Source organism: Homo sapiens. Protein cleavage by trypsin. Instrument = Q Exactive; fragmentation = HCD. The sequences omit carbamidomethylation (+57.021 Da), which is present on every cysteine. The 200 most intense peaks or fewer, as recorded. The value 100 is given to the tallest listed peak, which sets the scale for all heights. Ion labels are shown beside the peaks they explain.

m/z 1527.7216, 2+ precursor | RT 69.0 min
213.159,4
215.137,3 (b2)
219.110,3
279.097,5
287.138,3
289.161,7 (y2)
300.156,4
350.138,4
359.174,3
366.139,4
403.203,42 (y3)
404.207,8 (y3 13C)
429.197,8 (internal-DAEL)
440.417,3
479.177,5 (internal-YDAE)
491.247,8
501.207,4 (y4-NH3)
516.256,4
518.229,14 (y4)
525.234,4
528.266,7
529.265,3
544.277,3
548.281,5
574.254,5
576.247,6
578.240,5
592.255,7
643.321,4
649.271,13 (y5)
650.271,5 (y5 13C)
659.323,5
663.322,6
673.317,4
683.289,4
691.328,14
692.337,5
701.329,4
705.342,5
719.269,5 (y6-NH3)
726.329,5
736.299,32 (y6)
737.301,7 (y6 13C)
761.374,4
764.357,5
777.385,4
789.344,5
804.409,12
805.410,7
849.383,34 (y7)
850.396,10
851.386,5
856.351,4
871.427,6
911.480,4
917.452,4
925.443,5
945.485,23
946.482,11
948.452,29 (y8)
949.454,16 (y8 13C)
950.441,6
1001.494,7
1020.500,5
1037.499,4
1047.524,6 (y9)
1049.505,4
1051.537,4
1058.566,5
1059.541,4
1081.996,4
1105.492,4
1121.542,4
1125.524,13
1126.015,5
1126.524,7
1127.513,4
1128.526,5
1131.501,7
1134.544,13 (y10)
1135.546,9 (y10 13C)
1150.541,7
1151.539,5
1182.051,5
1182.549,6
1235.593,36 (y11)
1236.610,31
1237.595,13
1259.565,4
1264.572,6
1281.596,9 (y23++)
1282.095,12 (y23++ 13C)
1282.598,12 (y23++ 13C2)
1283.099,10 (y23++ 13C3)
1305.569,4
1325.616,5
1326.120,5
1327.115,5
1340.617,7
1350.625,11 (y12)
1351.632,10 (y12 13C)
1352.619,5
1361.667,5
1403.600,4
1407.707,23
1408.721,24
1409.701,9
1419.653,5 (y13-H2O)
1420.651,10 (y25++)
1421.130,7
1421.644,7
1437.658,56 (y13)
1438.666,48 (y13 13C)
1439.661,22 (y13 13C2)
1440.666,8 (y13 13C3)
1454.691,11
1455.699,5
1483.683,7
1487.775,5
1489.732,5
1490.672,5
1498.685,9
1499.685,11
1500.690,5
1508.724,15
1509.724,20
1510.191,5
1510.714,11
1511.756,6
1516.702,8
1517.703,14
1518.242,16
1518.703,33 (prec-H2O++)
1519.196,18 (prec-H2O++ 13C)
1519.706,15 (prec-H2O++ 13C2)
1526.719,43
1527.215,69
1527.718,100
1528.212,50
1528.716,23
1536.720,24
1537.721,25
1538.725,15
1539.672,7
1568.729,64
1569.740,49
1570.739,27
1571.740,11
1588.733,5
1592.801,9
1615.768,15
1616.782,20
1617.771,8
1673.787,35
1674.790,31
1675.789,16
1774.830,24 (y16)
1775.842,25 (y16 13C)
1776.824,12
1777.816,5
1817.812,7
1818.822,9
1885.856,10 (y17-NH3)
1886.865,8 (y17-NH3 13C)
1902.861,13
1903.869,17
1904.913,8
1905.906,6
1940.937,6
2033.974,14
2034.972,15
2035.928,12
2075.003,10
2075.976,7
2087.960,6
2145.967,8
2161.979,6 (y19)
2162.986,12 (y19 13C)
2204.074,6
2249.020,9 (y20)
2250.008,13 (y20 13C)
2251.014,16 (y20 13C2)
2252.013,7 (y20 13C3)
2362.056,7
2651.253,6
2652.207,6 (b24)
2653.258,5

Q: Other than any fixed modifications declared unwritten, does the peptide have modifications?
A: No reportable modification.

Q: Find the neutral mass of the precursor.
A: Applying (m/z − 1.00728) × 2 yields 3053.429 Da.

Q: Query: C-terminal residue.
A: The residue is arginine (R).

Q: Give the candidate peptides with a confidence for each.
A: TLYDAELSQMQSHISDTSVVLSMDNNR 90%

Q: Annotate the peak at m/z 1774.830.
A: m/z 1774.830 = y16; the last 16 residues (SHISDTSVVLSMDNNR), charge 1+.

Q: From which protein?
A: Keratin, type II cytoskeletal 3 (KRT3, P12035), residues 337 to 363.

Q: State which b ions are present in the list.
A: b2 and b24.